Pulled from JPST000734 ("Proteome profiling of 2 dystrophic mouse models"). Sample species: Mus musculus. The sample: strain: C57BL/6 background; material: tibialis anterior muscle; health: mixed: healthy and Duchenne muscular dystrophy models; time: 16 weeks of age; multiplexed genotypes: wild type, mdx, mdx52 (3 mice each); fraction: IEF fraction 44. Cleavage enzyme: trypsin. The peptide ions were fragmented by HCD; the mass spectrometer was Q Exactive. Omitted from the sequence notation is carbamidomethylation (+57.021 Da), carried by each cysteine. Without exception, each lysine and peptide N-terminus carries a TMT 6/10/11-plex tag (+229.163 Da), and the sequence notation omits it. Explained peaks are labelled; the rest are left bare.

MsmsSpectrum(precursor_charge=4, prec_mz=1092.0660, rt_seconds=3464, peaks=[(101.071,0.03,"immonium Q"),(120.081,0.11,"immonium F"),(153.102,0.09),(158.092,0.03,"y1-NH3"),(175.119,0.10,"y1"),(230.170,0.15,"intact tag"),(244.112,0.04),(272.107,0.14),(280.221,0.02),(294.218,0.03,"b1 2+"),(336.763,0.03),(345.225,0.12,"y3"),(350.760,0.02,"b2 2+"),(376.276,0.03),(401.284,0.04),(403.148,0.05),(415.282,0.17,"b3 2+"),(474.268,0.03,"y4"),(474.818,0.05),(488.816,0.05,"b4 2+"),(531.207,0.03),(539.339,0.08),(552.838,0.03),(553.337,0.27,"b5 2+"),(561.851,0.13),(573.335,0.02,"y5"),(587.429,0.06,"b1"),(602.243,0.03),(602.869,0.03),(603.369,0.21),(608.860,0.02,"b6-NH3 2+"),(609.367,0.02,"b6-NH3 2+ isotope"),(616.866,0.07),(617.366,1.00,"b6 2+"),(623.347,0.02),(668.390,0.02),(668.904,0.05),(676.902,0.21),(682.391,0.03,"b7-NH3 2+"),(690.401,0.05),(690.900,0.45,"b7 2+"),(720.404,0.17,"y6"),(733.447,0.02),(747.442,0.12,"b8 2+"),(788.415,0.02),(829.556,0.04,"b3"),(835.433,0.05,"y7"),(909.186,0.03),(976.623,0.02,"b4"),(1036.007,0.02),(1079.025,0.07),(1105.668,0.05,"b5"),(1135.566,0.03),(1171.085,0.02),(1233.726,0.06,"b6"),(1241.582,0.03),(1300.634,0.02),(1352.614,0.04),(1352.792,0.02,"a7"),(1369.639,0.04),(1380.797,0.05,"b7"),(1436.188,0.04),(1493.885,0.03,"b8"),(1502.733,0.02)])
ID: KIEFEQFLPM(ox)MQAISNNKD(me)QGGYE(me)DFVEGLR 0.40
Precursor neutral mass: 4364.235 Da